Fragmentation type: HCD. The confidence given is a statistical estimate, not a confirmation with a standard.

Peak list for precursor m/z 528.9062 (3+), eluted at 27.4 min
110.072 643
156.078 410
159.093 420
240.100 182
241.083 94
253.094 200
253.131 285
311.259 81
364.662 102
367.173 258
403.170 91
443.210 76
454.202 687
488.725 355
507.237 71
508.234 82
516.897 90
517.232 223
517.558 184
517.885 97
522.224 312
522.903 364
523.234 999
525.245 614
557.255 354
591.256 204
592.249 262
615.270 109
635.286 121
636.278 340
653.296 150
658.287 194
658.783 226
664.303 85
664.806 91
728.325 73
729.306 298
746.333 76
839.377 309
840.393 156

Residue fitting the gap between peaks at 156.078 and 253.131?
It works out to 97.053, which fits proline (P) (residue mass 97.053).

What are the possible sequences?
QEVDHHWQASGGPH (confidence 0.99)

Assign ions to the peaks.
{"prec-NH3+++": 523.23, "y5": 454.20, "Imm-H": 110.07, "y6": 525.25, "Imm-W": 159.09, "y1": 156.08, "prec-H2O+++": 522.90, "y9++": 488.73, "y10++": 557.26, "y7-NH3": 636.28, "b8-NH3++": 522.22, "y8": 839.38, "b6-NH3": 729.31, "y2": 253.13, "y4": 367.17, "b12-NH3++ isotope": 658.78, "b5-H2O": 591.26, "internal DH": 253.09, "b12-NH3++": 658.29, "b2-H2O": 240.10, "y7": 653.30, "y7-H2O": 635.29, "b6-H2O++": 364.66, "b2-NH3": 241.08, "y12++ isotope": 664.81, "y12++": 664.30, "b6": 746.33, "b6-H2O": 728.33, "y6-H2O": 507.24}

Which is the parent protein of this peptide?
MAP kinase-activated protein kinase 3 (MAPKAPK3, Q16644), residues 83 to 96.

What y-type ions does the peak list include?
y1, y2, y4, y5, y6, y7, y8, y9, y10 and y12.